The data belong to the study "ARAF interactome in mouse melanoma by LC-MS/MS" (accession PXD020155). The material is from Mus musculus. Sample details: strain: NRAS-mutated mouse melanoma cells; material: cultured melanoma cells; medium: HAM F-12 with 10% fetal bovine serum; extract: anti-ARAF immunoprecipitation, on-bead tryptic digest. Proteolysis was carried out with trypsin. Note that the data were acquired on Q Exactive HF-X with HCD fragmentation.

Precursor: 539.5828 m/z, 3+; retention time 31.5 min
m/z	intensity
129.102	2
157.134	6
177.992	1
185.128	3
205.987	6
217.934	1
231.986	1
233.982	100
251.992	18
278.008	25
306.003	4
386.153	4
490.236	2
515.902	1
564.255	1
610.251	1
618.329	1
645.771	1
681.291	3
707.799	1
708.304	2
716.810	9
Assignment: ALAAAGYDVEKNNSR with a calcium ion in place of two protons (+37.947 Da); the site is not settled 0.40; else anything else 0.60
Precursor neutral mass: 1615.727 Da
Ion assignments: y4 490.236 | y10²⁺ 610.251 | y11²⁺ 645.771 | y12²⁺ 681.291 | y13²⁺ 716.810 | y14³⁺ 515.902 | b2 185.128 | b7 618.329 | b11²⁺ 564.255 | y13-H2O²⁺ 707.799 | a2 157.134 | y13-H2O²⁺ isotope 708.304